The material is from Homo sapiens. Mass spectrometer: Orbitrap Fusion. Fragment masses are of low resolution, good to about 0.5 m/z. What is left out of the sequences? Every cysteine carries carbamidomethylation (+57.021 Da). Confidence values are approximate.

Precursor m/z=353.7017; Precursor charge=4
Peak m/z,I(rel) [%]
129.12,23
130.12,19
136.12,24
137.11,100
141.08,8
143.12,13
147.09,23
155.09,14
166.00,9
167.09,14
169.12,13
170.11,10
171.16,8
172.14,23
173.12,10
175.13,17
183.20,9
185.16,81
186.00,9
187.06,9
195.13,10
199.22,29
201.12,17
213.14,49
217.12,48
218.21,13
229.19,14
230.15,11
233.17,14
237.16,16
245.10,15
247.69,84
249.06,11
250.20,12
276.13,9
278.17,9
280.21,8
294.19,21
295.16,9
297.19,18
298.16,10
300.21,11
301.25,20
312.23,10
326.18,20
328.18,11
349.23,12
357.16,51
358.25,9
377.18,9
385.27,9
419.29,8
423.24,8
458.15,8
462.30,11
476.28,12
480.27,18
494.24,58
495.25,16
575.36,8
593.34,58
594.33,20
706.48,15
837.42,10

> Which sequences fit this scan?
LK[Label:13C(6)15N(2)]PDIMIVHGDR[Label:13C(6)15N(4)]
Estimated probability: 0.99

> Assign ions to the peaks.
  185.16 y1
  233.17 b2-NH3
  247.69 y4^2
  250.20 b2
  300.21 y2
  357.16 y3
  358.25 y3+i
  419.29 y7^2
  462.30 b4
  494.24 y4
  495.25 y4+i
  575.36 b5
  593.34 y5
  594.33 y5+i
  706.48 b6 or y6
  837.42 y7

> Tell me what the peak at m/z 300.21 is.
The signal at m/z 300.21 corresponds to y2, namely the last 2 residues (DR), charge 1+.